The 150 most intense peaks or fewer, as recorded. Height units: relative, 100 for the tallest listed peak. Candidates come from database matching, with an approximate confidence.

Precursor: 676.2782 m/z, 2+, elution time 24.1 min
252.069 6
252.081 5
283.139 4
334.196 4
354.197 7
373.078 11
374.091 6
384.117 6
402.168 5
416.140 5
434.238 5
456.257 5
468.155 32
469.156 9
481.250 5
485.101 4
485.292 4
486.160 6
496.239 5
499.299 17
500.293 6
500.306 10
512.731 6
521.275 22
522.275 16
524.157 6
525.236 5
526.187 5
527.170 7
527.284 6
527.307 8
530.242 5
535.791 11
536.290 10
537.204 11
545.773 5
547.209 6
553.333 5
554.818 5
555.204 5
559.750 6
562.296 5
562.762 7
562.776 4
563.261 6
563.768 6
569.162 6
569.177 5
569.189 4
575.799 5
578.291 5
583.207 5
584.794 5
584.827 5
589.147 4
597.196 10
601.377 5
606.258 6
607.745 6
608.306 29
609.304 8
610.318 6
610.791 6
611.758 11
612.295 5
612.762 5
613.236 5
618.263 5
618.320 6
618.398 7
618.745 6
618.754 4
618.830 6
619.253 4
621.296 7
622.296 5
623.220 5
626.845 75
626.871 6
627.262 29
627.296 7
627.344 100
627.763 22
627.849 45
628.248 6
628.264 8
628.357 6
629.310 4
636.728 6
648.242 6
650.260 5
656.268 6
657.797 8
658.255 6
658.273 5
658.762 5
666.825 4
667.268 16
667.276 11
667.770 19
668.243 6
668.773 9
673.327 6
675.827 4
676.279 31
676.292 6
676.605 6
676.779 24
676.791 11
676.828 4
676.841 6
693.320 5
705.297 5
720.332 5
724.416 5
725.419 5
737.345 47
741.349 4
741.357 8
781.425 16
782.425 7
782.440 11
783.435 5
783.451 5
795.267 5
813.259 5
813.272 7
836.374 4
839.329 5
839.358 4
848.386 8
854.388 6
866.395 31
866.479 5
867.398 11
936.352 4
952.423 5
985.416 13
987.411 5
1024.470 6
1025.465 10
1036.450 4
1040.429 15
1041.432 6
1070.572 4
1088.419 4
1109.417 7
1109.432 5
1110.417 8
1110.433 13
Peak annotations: 434.24 is y3, 468.16 is b3-H2O, 469.16 is b3-H2O isotope, 486.16 is b3, 521.28 is y4, 522.28 is y4 isotope, 555.20 is y8 2+, 597.20 is b4-H2O, 608.31 is y5, 609.30 is y5 isotope, 611.76 is y9 2+, 627.30 is precursor-H3PO4 2+, 667.27 is precursor-H2O 2+, 667.77 is precursor-NH3 2+, 676.28 is precursor 2+, 676.78 is precursor 2+ isotope, 720.33 is y6-NH3, 737.35 is y6, 813.27 is b6-H2O, 848.39 is y7-H2O, 866.40 is y7, 867.40 is y7 isotope, 1109.42 is y8, 1110.42 is y8 isotope
First choice: EIY[Phospho]EESSTWK (prob. 99%)
Calculated monoisotopic mass: 1350.5381 Da | Precursor mass error: +2.8 ppm | Bond coverage: 7 of 9 | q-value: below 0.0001 | Taxon: Homo sapiens | Stretches of unproven order: T8-K10

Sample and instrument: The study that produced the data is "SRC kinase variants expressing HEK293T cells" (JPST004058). Source organism: Homo sapiens. Recorded for this sample: strain: HEK293T; material: cell lysate; extract: TiO2 phosphopeptide enrichment. The enzyme used for digestion was trypsin.